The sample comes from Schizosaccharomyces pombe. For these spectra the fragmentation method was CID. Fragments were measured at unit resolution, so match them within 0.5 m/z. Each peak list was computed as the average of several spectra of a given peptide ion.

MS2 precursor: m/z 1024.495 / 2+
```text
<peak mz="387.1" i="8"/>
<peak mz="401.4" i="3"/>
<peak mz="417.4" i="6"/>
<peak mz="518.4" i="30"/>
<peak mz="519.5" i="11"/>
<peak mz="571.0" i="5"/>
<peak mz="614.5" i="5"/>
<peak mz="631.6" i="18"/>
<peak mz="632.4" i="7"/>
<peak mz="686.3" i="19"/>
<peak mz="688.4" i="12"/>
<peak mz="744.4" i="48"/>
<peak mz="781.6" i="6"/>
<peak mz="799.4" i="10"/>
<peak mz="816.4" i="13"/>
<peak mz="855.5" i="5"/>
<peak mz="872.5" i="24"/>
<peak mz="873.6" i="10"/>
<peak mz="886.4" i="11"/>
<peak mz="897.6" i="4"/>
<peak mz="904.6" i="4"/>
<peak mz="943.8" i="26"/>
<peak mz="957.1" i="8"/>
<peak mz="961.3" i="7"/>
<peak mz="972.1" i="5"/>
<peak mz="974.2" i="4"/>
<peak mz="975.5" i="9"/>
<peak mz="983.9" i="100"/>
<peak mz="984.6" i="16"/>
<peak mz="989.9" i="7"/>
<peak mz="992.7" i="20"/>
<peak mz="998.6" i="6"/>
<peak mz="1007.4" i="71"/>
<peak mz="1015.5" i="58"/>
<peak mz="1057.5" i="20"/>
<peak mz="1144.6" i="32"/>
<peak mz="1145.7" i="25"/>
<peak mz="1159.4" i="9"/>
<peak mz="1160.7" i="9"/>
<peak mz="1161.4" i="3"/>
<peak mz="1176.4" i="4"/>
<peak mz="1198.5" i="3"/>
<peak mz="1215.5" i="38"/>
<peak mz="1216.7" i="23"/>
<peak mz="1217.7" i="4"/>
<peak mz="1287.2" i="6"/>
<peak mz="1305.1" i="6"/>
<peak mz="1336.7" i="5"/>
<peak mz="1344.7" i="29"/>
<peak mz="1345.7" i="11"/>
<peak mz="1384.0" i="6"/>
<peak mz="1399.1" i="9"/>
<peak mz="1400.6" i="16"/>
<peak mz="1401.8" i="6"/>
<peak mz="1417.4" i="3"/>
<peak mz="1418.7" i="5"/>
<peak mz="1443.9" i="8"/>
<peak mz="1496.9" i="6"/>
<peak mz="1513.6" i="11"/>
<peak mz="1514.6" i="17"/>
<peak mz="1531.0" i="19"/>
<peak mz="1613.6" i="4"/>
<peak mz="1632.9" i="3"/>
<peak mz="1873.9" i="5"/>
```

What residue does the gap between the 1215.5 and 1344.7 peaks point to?
A difference of 129.2 is observed; it matches glutamate (E), residue mass 129.0.

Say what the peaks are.
417.4  y(3)
518.4  y(4)
631.6  y(5)
744.4  y(6)
872.5  y(7)
943.8  y(8)
1057.5  y(9)
1144.6  y(10)
1215.5  y(11)
1344.7  y(12)
1443.9  y(13)
904.6  b(8)
1176.4  b(11)
1417.4  b(13)
1873.9  b(17)
614.5  y(5)-17
855.5  y(7)-17
1198.5  y(11)-17
387.1  b(3)-17
686.3  b(6)-18
816.4  b(7)-17
886.4  b(8)-18
974.2  b(9)-17
1159.4  b(11)-17
1400.6  b(13)-17
1513.6  b(14)-17
1613.6  b(15)-18
1015.5  precursor-18(2+)
519.5  y(4) M+1
632.4  y(5) M+1
873.6  y(7) M+1
1145.7  y(10) M+1
1216.7  y(11) M+1
1345.7  y(12) M+1

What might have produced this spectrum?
{"QQM(ox)SNVEASNAQLLTNQR": "99%"}

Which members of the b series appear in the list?
b8, b11, b13 and b17.

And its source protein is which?
Protein transport protein use1 (use1, O13785), residues 110 to 127.

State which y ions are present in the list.
y3, y4, y5, y6, y7, y8, y9, y10, y11, y12 and y13.

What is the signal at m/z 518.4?
At m/z 518.4 the ion is y(4), which denotes the last 4 residues (TNQR), charge 1+.